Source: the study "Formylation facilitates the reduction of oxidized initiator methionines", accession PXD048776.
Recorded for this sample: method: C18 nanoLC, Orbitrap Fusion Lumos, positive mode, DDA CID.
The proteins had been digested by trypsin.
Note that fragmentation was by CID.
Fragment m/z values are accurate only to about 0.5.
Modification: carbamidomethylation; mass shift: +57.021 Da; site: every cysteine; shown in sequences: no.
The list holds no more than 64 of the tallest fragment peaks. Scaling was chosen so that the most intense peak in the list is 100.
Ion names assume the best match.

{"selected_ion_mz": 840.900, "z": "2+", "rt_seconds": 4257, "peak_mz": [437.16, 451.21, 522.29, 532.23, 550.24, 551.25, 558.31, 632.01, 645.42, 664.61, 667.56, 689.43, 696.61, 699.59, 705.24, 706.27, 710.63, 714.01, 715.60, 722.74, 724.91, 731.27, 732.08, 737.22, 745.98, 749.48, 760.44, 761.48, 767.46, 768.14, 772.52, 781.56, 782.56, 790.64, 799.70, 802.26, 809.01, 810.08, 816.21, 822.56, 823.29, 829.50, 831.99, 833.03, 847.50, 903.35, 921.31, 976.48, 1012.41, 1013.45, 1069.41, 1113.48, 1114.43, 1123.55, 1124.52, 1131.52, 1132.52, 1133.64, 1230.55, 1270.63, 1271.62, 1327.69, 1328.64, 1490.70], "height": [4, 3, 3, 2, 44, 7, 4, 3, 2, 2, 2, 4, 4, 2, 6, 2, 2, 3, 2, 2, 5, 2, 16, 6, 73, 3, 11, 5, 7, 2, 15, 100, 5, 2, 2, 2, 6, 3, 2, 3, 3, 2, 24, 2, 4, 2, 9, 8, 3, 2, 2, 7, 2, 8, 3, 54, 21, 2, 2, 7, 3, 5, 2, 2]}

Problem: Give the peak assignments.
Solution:
558.31 y5
705.24 y6
921.31 y8
1131.52 y10
1230.55 y11
451.21 b4
550.24 b5
760.44 b7
847.50 b8
976.48 b9
1123.55 b10
1270.63 b11
1327.69 b12
1490.70 b13
745.98 b13++
781.56 b14++
903.35 y8-H2O
1113.48 y10-H2O
532.23 b5-H2O
829.50 b8-H2O
772.52 b14-H2O++
522.29 a5
831.99 precursor-H2O++
551.25 b5 isotope
706.27 y6 isotope
761.48 b7 isotope
1114.43 y10-H2O isotope
1124.52 b10 isotope
1132.52 y10 isotope
1271.62 b11 isotope
1328.64 b12 isotope

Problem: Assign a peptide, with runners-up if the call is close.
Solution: IHAEVPLSEM(ox)FGYAT
How sure: secure